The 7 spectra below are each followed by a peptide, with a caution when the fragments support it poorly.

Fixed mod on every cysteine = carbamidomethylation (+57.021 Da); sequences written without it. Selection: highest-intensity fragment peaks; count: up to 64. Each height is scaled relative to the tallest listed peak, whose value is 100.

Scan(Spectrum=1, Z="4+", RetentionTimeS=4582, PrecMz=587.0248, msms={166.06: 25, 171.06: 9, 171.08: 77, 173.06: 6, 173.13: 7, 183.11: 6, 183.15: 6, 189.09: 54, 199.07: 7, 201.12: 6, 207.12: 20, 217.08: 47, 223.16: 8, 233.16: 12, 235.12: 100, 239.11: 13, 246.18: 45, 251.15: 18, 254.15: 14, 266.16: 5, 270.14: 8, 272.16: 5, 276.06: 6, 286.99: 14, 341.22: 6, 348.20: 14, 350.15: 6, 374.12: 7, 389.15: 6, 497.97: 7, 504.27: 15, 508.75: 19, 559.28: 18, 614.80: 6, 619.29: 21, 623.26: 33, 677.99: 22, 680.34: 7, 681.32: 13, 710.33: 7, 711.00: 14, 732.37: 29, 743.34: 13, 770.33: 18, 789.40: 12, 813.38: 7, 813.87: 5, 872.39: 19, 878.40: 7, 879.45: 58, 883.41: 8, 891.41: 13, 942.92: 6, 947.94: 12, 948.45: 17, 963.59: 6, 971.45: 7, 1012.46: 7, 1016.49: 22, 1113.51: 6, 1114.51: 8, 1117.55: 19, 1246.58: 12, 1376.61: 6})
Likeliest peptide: TDPHLCDFLETHFLDEEVK
How sure: 99%
PTMs: only the fixed ones
Formula: C104H153N25O35S
Theoretical neutral mass: 2344.0682 Da
Annotated peaks: 189.09: a(2), 199.07: b(2)-H2O, 207.12: internal-PH-CO, 217.08: b(2), 223.16: internal-HL-CO, 235.12: internal-PH, 239.11: internal-TH, 246.18: y(2), 251.15: internal-HL, 276.06: internal-CD, 348.20: internal-PHL, 374.12: internal-DEE, 389.15: internal-LCD, 504.27: y(4), 508.75: y(8) 2+, 559.28: y(9) 2+, 614.80: y(10)-H2O 2+, 619.29: y(5), 623.26: internal-PHLCD, 677.99: y(16) 3+, 680.34: y(11) 2+, 710.33: y(17) 3+, 732.37: y(6), 770.33: internal-PHLCDF, 879.45: y(7), 891.41: y(14) 2+, 947.94: y(15) 2+, 948.45: y(15) 2+ iso1, 1016.49: y(8), 1113.51: y(18)-H2O 2+, 1117.55: y(9), 1246.58: y(10)

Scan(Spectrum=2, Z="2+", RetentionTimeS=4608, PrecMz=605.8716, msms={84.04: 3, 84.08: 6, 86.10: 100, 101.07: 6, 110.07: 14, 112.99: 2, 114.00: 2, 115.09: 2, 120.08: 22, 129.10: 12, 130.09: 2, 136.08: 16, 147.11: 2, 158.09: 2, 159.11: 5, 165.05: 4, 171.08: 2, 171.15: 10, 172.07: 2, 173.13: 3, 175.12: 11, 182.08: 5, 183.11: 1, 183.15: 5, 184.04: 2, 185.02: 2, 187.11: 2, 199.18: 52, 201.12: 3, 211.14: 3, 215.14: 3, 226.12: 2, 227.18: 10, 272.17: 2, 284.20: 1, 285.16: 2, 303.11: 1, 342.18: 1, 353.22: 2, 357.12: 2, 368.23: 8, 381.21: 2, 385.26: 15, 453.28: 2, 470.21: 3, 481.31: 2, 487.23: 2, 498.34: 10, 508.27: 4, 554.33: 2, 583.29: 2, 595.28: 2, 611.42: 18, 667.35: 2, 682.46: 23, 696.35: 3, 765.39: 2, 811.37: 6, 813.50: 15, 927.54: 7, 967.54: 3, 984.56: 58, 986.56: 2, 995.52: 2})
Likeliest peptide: LIGNMALLPIR
How sure: 99%
PTMs: none
Formula: C55H99N15O13S
Theoretical neutral mass: 1209.7267 Da
Annotated peaks: 86.10: immonium L/I, 158.09: y(1)-NH3, 172.07: internal-GN, 175.12: y(1), 183.15: internal-LP-CO, 199.18: a(2), 211.14: internal-LP, 227.18: b(2), 284.20: b(3), 285.16: internal-IGN, 303.11: internal-GNM, 368.23: y(3)-NH3, 381.21: b(4)-NH3, 385.26: y(3), 481.31: y(4)-NH3, 498.34: y(4), 583.29: b(6)-NH3, 611.42: y(5), 682.46: y(6), 813.50: y(7), 967.54: y(9)-NH3, 984.56: y(9)

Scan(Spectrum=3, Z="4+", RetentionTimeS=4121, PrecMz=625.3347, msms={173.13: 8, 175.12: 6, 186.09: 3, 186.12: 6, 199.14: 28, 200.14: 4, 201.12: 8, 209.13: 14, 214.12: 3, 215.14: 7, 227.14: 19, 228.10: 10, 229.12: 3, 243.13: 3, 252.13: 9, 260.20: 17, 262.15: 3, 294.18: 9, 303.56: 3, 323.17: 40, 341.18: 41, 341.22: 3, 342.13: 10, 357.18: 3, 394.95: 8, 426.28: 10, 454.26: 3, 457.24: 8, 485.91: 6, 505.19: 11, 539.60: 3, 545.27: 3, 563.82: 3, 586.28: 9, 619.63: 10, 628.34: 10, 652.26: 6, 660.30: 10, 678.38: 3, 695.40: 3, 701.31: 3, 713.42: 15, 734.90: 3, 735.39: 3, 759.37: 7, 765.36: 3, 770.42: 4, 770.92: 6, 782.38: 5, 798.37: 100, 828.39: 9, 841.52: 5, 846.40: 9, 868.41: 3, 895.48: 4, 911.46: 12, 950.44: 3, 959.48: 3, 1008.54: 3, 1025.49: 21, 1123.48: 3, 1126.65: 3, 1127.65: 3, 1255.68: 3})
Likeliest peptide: MKGEVDVSLANVEGDLKGPALDIK
How sure: 90%
PTMs: none
Formula: C108H184N28O37S
Theoretical neutral mass: 2497.3098 Da
Annotated peaks: 260.20: y(2), 545.27: b(5), 563.82: y(11) 2+, 628.34: y(12) 2+, 660.30: b(6), 695.40: y(7)-H2O, 713.42: y(7), 734.90: y(14) 2+, 759.37: b(7), 770.42: y(15) 2+, 770.92: y(15) 2+ iso1, 828.39: b(8)-H2O, 841.52: y(8), 846.40: b(8), 959.48: b(9), 1126.65: y(11), 1127.65: y(11) iso1, 1255.68: y(12)

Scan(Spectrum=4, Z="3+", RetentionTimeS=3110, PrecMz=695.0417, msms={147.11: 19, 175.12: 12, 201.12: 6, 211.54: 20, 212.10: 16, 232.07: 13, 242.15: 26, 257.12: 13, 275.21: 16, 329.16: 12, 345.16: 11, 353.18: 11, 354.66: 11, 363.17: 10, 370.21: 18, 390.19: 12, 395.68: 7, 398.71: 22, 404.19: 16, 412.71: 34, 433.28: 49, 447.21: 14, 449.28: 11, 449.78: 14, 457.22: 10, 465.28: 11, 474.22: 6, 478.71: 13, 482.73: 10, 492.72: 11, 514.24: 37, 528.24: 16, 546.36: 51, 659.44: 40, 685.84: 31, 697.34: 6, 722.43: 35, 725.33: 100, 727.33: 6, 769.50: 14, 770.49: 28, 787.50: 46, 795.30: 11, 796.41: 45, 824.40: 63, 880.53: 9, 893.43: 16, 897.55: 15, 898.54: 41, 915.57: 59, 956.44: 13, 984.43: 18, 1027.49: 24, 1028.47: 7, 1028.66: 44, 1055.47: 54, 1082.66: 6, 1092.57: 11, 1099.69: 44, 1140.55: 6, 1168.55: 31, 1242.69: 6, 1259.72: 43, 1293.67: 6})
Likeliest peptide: GRDQGPNVCALQQILGTKK
How sure: 99%
PTMs: only the fixed ones
Formula: C87H151N29O28S
Theoretical neutral mass: 2082.1004 Da
Annotated peaks: 147.11: y(1), 212.10: internal-PN, 232.07: internal-CA, 242.15: internal-LQ, 257.12: internal-QQ, 275.21: y(2), 329.16: b(3), 345.16: internal-CAL, 354.66: b(7)-NH3 2+, 363.17: b(7) 2+, 370.21: internal-LQQ, 404.19: b(8)-NH3 2+, 412.71: b(8) 2+, 433.28: y(4), 449.28: y(8)-H2O 2+, 449.78: y(8)-NH3 2+, 457.22: b(4), 492.72: b(9) 2+, 514.24: b(5), 528.24: b(10) 2+, 546.36: y(5), 659.44: y(6), 697.34: a(7), 725.33: b(7), 769.50: y(7)-H2O, 770.49: y(7)-NH3, 787.50: y(7), 796.41: a(8), 824.40: b(8), 897.55: y(8)-H2O, 898.54: y(8)-NH3, 915.57: y(8), 956.44: a(9), 984.43: b(9), 1055.47: b(10), 1082.66: y(10)-NH3, 1099.69: y(10), 1168.55: b(11), 1242.69: y(11)-NH3, 1259.72: y(11)

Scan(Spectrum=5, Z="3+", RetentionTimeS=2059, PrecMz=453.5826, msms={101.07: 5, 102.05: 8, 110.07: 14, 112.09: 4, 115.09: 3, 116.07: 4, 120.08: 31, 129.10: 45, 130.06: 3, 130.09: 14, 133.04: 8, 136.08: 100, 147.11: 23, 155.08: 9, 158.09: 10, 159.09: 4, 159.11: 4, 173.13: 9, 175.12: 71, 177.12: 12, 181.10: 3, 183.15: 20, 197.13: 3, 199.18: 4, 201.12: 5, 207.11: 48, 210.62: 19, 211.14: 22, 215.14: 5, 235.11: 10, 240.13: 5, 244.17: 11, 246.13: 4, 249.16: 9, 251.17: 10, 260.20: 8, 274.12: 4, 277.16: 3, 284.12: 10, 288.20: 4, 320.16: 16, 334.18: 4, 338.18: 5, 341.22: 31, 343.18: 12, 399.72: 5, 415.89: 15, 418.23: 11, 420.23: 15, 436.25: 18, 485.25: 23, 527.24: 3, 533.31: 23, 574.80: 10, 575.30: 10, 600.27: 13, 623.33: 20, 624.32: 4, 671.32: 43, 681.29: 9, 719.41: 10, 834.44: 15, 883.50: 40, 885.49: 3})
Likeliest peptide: IPGEKDSVICLK
How sure: 99%
PTMs: only the fixed ones
Formula: C59H103N15O19S
Theoretical neutral mass: 1357.7275 Da
Annotated peaks: 102.05: immonium E, 129.10: y(1)-H2O, 130.09: y(1)-NH3, 133.04: immonium C(cam), 147.11: y(1), 183.15: a(2), 210.62: y(3) 2+, 211.14: b(2), 260.20: y(2), 284.12: internal-PGE, 415.89: y(11) 3+, 420.23: y(3), 527.24: internal-PGEKD, 533.31: y(4), 574.80: y(10) 2+, 623.33: y(11) 2+, 719.41: y(6), 834.44: y(7)

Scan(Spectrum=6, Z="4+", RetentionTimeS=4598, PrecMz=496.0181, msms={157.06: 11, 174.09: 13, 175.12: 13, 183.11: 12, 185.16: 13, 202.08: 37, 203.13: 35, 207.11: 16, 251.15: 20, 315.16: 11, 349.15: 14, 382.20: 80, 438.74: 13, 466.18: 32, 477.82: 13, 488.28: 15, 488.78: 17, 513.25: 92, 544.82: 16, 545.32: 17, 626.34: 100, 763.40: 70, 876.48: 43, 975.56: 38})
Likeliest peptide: IFTGSTRLDGNAIVDFVR
How sure: 60%
Other contenders: other - 40%
Annotated peaks: 175.12: y(1), 382.20: b(7) 2+, 438.74: b(8) 2+, 763.40: b(7), 876.48: b(8)

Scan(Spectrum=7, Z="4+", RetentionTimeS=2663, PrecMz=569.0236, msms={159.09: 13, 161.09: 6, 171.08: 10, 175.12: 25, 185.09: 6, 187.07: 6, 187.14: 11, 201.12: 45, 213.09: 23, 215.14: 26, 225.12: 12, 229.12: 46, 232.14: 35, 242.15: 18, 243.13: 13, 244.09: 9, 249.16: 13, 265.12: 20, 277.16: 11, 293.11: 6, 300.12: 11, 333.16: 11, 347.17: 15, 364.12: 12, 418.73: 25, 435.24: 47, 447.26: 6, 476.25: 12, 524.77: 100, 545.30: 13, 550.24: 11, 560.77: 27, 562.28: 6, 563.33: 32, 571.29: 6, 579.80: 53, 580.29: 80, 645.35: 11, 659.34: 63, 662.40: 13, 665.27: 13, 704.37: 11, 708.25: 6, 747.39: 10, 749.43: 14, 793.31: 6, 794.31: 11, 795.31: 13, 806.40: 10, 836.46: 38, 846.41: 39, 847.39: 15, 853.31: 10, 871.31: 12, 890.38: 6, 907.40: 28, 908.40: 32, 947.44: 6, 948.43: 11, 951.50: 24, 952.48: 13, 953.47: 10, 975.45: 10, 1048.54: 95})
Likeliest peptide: GGETSEM[Oxidation]YLIQPDSSVKPYR
How sure: 99%
PTMs: oxidation on M7
Formula: C98H153N25O35S
Theoretical neutral mass: 2272.0682 Da
Annotated peaks: 175.12: y(1), 185.09: internal-PD-CO, 187.07: internal-GE, 213.09: internal-PD, 242.15: internal-IQ, 244.09: b(3), 249.16: internal-YL-CO, 277.16: internal-YL, 300.12: internal-PDS, 364.12: internal-SEM[Oxidation], 418.73: y(7) 2+, 435.24: y(3), 476.25: y(8) 2+, 524.77: y(9) 2+, 563.33: y(4), 579.80: y(10)-H2O 2+, 580.29: y(10)-NH3 2+, 645.35: y(11) 2+, 662.40: y(5), 708.25: b(7), 749.43: y(6), 836.46: y(7), 853.31: b(8)-H2O, 871.31: b(8), 1048.54: y(9)

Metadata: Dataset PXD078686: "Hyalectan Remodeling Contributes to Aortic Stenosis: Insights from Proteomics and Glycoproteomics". The sample under study is from Homo sapiens. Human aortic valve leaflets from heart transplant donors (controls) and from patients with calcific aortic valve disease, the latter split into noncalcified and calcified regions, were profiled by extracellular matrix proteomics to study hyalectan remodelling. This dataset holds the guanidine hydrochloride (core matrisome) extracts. enzyme=trypsin. How were the spectra acquired? On Q Exactive HF, using HCD.